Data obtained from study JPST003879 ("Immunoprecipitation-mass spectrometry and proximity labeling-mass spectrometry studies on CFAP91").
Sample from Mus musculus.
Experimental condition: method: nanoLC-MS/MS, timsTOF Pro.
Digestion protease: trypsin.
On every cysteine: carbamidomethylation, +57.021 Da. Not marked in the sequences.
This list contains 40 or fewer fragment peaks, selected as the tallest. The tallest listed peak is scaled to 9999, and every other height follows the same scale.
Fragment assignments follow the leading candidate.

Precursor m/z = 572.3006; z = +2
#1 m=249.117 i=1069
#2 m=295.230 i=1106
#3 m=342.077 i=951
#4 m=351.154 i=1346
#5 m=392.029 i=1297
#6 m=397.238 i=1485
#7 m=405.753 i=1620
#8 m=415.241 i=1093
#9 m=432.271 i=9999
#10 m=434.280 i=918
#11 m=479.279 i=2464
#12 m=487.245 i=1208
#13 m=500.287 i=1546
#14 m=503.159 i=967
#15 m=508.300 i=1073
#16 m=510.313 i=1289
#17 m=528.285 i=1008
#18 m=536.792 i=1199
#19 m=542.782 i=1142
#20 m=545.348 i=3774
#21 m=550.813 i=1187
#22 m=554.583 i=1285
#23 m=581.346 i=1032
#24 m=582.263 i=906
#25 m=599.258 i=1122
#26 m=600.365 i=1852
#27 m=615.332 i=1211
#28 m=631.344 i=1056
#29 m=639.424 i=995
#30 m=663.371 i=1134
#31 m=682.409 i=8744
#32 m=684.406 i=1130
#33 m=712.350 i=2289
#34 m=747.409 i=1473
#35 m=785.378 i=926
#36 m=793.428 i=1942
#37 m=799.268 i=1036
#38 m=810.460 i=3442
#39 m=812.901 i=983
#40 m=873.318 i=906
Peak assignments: [(545.348, "y5"), (682.409, "y6"), (810.460, "y7"), (479.279, "y8++"), (536.792, "y9++"), (599.258, "b5"), (712.350, "b6"), (415.241, "y4-NH3")]
Assignment: ADFQHIGSIR (prob. 85%)
Elemental formula: C50H78N16O15 | Theoretical neutral mass: 1142.5833 Da | Matched intensity: 34% | Cleavages seen: 6 of 9 | Source protein: Ly6/PLAUR domain-containing protein 4 (Lypd4, Q8BVP6) | Location: 200-209 | Observed mass: 1142.587 Da | Residues whose order the peaks leave open: G7-R10